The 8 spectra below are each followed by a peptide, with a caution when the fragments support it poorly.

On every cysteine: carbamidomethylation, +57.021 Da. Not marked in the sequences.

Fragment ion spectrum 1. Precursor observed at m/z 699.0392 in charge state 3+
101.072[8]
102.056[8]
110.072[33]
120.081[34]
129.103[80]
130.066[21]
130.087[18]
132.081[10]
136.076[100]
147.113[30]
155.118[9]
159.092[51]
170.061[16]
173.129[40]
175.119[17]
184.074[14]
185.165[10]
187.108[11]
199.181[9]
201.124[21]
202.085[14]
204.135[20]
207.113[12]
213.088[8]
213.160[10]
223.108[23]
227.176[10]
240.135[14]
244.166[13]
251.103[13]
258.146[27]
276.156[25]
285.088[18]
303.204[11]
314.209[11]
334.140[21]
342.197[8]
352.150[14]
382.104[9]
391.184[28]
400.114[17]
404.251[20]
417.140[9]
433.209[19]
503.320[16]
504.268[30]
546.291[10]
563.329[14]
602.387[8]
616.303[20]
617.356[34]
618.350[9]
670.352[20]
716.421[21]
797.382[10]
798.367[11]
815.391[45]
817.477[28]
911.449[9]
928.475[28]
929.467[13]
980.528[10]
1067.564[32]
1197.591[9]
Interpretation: LKENESNIVSYTVLLDEK via the M+1 peak
Reliability: confident, 99%
Explained peaks:
immonium E	102.06
y_1-H2O	129.10
y_2-NH3++	130.07
y_1-NH3	130.09
immonium Y	136.08
y_1	147.11
y_2-H2O	258.15
y_2	276.16
int TVL	314.21
int SYT-H2O	334.14
int SYT	352.15
y_3	391.18
y_4	504.27
y_5	617.36
y_6	716.42
b_7-H2O	797.38
b_7-NH3	798.37
b_7	815.39
b_8-NH3	911.45
b_8	928.48
y_8	980.53
y_9	1067.56

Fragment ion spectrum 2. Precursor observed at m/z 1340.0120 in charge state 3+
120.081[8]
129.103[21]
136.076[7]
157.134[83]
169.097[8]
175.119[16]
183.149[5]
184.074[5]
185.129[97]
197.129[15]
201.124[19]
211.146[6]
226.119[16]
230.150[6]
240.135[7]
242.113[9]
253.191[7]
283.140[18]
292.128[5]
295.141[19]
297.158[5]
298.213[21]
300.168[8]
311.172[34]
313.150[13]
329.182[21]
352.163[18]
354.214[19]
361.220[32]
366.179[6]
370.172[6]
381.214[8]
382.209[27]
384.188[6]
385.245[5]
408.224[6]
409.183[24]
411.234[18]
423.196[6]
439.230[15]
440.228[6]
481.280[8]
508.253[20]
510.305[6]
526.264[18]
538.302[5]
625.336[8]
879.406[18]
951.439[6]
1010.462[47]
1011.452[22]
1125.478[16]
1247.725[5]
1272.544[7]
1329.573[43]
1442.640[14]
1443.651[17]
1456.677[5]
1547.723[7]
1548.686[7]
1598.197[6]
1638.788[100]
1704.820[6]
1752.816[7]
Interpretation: AILSGPAGGVVGYAITSYDENTKIPVIGFDMGGTSTDVSR via the M+2 peak
Reliability: fairly confident, 90%
Explained peaks:
immonium F	120.08
immonium Y	136.08
a_2	157.13
int PA	169.10
y_1	175.12
int IP-CO	183.15
b_2	185.13
int PV	197.13
int LS	201.12
int IP	211.15
int GPA	226.12
int TK	230.15
int SGP	242.11
int GPAG	283.14
int GYA	292.13
b_3	298.21
int SGPA	313.15
y_3	361.22
int PAGGV	382.21
b_4	385.25
int PAGGVV	481.28
y_9	879.41
y_10	1010.46
y_11	1125.48
y_12	1272.54
y_13	1329.57
y_14	1442.64
y_14 isotope	1443.65
y_29++	1547.72
y_16	1638.79

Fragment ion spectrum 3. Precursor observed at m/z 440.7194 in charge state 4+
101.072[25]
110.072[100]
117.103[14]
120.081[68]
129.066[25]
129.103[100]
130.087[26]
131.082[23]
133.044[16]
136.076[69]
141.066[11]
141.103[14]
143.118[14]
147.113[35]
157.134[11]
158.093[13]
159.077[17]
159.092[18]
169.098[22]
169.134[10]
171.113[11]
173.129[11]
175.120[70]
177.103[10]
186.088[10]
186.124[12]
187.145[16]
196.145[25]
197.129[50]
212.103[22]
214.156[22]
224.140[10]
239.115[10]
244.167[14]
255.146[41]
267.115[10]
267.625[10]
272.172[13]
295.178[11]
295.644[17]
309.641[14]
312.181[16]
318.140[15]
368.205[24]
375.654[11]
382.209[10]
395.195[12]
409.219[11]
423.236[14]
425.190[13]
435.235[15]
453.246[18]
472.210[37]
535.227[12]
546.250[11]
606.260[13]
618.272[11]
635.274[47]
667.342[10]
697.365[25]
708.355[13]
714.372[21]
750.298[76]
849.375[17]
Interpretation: VQGQTHALTDSCWKK via the M+1 peak
Reliability: doubtful, 25%
Lower-ranked matches: GAGTNAASHLYDDNLLK, doubtful, 10%; other, leaning, 65%
Different peptides fit this precursor.
Explained peaks (top candidate):
immonium Q	101.07
immonium H	110.07
y_1-H2O	129.10
y_1-NH3	130.09
immonium C(cam)	133.04
y_1	147.11
immonium W	159.09
b_8-H2O++	409.22
y_5	708.36

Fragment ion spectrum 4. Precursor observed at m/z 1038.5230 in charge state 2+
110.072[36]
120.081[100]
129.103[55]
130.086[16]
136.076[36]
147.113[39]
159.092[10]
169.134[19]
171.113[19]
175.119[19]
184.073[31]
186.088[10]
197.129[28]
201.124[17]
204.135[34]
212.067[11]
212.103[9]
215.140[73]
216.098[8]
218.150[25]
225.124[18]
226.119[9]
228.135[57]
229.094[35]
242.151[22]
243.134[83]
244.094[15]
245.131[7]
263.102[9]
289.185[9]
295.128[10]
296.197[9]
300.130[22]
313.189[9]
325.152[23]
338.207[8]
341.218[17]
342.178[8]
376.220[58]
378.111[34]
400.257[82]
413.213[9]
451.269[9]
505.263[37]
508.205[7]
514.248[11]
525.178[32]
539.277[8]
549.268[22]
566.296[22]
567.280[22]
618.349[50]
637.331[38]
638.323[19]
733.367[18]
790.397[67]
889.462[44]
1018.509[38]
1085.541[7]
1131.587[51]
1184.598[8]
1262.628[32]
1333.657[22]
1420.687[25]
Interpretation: ELLNNASAMLEVGDIESAAK via the M+1 peak
Reliability: confident, 98%
Explained peaks:
y_1-H2O	129.10
y_1-NH3	130.09
y_1	147.11
int NA	186.09
y_2-NH3	201.12
a_2	215.14
y_2	218.15
b_2-H2O	225.12
int LN	228.14
int NN	229.09
b_2	243.13
int ML	245.13
y_3	289.19
int NNA	300.13
b_3-H2O	338.21
int LLN	341.22
int LNN	342.18
y_4	376.22
int LNNA	413.21
y_5	505.26
y_11++	566.30
b_5-NH3	567.28
y_6	618.35
b_6-H2O	637.33
b_6-NH3	638.32
y_7	733.37
y_8	790.40
y_9	889.46
y_10	1018.51
y_11	1131.59
y_12	1262.63
y_13	1333.66
y_14	1420.69

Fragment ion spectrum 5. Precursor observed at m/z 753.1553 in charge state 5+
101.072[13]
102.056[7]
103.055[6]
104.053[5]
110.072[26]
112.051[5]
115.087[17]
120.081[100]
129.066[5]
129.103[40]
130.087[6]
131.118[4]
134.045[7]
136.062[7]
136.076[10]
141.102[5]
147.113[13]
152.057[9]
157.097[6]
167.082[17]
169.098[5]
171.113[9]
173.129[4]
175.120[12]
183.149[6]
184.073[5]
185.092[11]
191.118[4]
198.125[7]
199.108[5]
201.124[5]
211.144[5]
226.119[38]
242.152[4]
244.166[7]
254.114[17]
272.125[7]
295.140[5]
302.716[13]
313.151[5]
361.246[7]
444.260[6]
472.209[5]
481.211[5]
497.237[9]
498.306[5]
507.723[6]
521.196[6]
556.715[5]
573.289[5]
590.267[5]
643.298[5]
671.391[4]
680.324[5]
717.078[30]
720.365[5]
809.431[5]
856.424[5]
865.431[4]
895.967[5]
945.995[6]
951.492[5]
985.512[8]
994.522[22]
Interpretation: VRGNS[Phospho]M[Oxidation]SSGSAFPSSPQPTTASNSPFHHTLVHTIK via the M+1 peak
Reliability: tentative, 40%
Lower-ranked matches: VRGNSM[Oxidation]S[Phospho]SGSAFPSSPQPTTASNSPFHHTLVHTIK via the M+1 peak, doubtful, 15%; VRGNSM[Oxidation]SSGS[Phospho]AFPSSPQPTTASNSPFHHTLVHTIK via the M+1 peak, doubtful, 15%; VRGNSM[Oxidation]SS[Phospho]GSAFPSSPQPTTASNSPFHHTLVHTIK via the M+1 peak, doubtful, 10%; other, doubtful, 20%
Same sequence; the site is what is uncertain.
Explained peaks (top candidate):
immonium Q	101.07
immonium M	104.05
immonium H	110.07
b_2-NH3++	120.08
y_1-H2O	129.10
y_1-NH3	130.09
y_1	147.11
int PSS-H2O	254.11
int PSS	272.13
int SPQ-H2O	295.14
int SPQ	313.15
y_3	361.25
b_10-H3PO4++	481.21
int PSSPQ	497.24
y_4	498.31
b_10-H2O++	521.20
b_11-H2O++	556.72
b_12-H3PO4++	590.27
b_6-H3PO4	643.30
y_14++	809.43
y_17++	946.00
y_18-H2O++	985.51
y_18++	994.52

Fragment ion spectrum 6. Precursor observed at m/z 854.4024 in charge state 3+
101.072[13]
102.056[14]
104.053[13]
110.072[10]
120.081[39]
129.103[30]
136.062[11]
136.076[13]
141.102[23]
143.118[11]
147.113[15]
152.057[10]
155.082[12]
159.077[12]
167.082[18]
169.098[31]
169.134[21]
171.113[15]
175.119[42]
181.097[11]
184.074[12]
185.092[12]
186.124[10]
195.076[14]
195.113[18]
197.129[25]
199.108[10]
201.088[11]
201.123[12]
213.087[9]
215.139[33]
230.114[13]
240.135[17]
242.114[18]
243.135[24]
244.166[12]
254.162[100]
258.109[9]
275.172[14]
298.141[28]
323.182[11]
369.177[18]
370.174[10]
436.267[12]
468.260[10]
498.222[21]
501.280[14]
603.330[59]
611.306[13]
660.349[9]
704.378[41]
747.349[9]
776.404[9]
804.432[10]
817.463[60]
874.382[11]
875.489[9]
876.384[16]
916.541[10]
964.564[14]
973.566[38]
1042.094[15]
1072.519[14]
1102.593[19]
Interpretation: RPS[Phospho]LAAS[Phospho]EVTGTQEGVLTPSMLR via the M+1 peak
Reliability: leaning, 80%
Lower-ranked matches: RPS[Phospho]LAASEVT[Phospho]GTQEGVLTPSMLR via the M+1 peak, doubtful, 10%
Same sequence; the site is what is uncertain.
Explained peaks (top candidate):
immonium Q	101.07
immonium E	102.06
immonium M	104.05
y_1	175.12
b_2	254.16
b_3-H3PO4	323.18
b_4-H3PO4	436.27
y_5	603.33
y_6	704.38
y_7	817.46
b_8-H3PO4	874.38
y_8	916.54
y_10	1102.59

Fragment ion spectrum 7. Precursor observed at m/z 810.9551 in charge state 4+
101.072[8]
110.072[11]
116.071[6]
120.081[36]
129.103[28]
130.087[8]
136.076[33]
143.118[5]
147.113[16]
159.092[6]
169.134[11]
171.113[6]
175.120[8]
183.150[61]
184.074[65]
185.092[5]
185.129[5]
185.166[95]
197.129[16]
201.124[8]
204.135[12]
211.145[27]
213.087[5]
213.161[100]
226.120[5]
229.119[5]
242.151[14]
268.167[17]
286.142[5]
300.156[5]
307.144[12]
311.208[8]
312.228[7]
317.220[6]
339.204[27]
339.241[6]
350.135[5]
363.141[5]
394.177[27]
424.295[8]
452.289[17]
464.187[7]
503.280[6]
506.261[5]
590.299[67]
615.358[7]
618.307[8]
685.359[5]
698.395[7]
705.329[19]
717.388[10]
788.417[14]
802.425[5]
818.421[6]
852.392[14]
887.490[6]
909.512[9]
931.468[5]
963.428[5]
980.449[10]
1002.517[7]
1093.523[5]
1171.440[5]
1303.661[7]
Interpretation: LVVPIGALYTPLKEKPDTPLLQFDPVSCK via the M+2 peak
Reliability: fairly confident, 90%
Explained peaks:
immonium Q	101.07
immonium F	120.08
y_1-H2O	129.10
y_1-NH3	130.09
immonium Y	136.08
int IG-CO	143.12
y_1	147.11
int VP-CO	169.13
int IG	171.11
int PI-CO	183.15
int PD-CO	185.09
int AL	185.13
a_2	185.17
int VP	197.13
int PI	211.15
int PD	213.09
b_2	213.16
int LQ	242.15
int PIG	268.17
y_2	307.14
b_3	312.23
int PIGA	339.20
int PLK	339.24
y_3	394.18
int PLLQ	452.29
y_5	590.30
y_6	705.33
y_7	852.39
b_17-NH3++	909.51
y_8-NH3	963.43
y_8	980.45
y_9	1093.52
y_11	1303.66

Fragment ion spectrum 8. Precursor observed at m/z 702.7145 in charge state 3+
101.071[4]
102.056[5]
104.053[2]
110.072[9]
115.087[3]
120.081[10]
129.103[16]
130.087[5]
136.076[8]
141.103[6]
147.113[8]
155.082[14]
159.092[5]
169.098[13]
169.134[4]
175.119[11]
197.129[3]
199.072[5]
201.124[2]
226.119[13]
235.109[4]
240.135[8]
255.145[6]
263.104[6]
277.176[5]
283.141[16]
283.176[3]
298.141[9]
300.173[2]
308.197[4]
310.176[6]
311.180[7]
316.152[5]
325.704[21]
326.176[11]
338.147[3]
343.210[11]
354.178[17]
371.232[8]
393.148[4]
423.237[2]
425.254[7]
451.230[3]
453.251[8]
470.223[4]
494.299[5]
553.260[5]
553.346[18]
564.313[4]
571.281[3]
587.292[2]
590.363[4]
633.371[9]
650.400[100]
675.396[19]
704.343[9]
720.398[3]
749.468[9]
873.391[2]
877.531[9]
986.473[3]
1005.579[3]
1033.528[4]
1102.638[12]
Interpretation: ESVATTSSAGLPGAGAVPPLPAR
Reliability: fairly confident, 90%
Error: +4.7 ppm
Explained peaks:
a_1	102.06
int PA-CO	141.10
int PG	155.08
int PA	169.10
int VP-CO	169.13
y_1	175.12
int VP	197.13
b_2-H2O	199.07
int PGA	226.12
y_5++	277.18
int PGAG	283.14
b_3-H2O	298.14
int PPL	308.20
b_3	316.15
y_6++	325.70
y_3	343.21
int PGAGA	354.18
b_5-H2O	470.22
y_5	553.35
y_6-NH3	633.37
y_6	650.40
y_7	749.47
b_10-H2O	873.39
y_9	877.53
b_11-H2O	986.47
y_11	1005.58
y_12	1102.64

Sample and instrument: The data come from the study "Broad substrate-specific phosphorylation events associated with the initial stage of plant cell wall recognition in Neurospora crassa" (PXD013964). Derived from Neurospora crassa. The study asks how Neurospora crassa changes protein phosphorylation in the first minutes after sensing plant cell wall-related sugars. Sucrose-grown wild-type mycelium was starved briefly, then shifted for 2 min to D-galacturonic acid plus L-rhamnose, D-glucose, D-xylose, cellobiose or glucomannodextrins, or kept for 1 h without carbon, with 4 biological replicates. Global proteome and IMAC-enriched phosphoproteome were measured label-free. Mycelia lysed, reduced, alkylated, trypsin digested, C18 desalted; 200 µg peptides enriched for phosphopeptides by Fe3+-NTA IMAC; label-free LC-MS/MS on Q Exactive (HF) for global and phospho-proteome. The peptides come from proteins digested with trypsin.